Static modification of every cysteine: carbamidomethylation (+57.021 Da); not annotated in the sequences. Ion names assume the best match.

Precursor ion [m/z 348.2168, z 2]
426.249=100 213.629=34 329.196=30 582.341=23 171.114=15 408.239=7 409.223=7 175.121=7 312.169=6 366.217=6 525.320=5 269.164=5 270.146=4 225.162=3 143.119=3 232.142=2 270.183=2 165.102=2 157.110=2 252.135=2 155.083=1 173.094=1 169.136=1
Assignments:
| m/z | ion |
|---|---|
| 175.12 | y1+ +R |
| 232.14 | y2+ +G |
| 329.20 | y3+ +P |
| 426.25 | y4+ +P |
| 213.63 | y4++ |
| 525.32 | y5+ +V |
| 582.34 | y6+ +G |
| 171.11 | b2+ +LG |
| 270.18 | b3+ +V |
| 157.11 | y1-H2O+ |
| 312.17 | y3-NH3+ |
| 408.24 | y4-H2O+ |
| 409.22 | y4-NH3+ |
| 143.12 | a2+ |
| 155.08 | PG internal |
| 252.14 | PPG internal |
Leading candidate: LGVPPGR
Confidence: 99%
Elemental formula: C31H54N10O8
Calculated monoisotopic mass: 694.4126 Da
Precursor mass error: +9.2 ppm
Intensity explained: 92%
Neutral mass: 694.419 Da
Residues whose order the peaks leave open: none

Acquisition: Derived from Homo sapiens. The enzyme used for digestion was trypsin. Which fragmentation method? HCD.